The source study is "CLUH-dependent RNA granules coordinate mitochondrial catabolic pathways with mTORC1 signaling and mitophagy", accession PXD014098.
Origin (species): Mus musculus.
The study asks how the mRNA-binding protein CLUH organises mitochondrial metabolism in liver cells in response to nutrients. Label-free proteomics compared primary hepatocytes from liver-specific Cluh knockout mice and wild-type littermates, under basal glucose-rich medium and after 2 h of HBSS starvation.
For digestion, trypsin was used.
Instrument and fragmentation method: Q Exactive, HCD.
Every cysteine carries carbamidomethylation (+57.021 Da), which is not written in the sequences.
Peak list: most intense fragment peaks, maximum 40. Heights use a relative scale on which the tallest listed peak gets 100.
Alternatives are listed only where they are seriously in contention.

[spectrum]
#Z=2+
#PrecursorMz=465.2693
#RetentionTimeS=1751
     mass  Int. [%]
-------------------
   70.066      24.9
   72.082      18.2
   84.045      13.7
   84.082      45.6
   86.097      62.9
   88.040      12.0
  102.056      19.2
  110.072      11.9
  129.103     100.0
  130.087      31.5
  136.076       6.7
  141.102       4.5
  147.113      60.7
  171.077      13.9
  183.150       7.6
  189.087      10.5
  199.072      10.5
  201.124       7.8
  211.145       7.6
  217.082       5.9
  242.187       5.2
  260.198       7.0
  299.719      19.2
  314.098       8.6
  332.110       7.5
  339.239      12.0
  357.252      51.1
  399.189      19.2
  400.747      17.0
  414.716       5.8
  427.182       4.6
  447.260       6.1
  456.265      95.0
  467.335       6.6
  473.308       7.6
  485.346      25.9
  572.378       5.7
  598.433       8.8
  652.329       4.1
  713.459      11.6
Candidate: ESDIKPLK
Estimated probability: 99%
Close rivals: n/a
Elemental formula: C41H72N10O14; Calculated mass: 928.5229 Da; Error: +1.2 ppm; Intensity explained: 87%; Bonds covered: 7 of 7; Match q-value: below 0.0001; Organism: Mus musculus; Neutral mass: 928.524 Da; Stretches of unproven order: none
Marked peaks: 147.113: y1+, 260.198: y2+, 357.252: y3+, 485.346: y4+, 598.433: y5+, 299.719: y5++, 713.459: y6+, 400.747: y7++, 217.082: b2+, 332.110: b3+, 129.103: y1-H2O+, 130.087: y1-NH3+, 242.187: y2-H2O+, 339.239: y3-H2O+, 467.335: y4-H2O+, 199.072: b2-H2O+, 314.098: b3-H2O+, 427.182: b4-H2O+, 652.329: b6-H2O+, 102.056: a1+, 189.087: a2+, 456.265: precursor-H2O++, 183.150: PL-CO internal, 211.145: PL internal, 70.066: Imm-P, 84.045: Imm-E-H2O, 84.082: Imm-K-NH3, 86.097: Imm-L/I, 88.040: Imm-D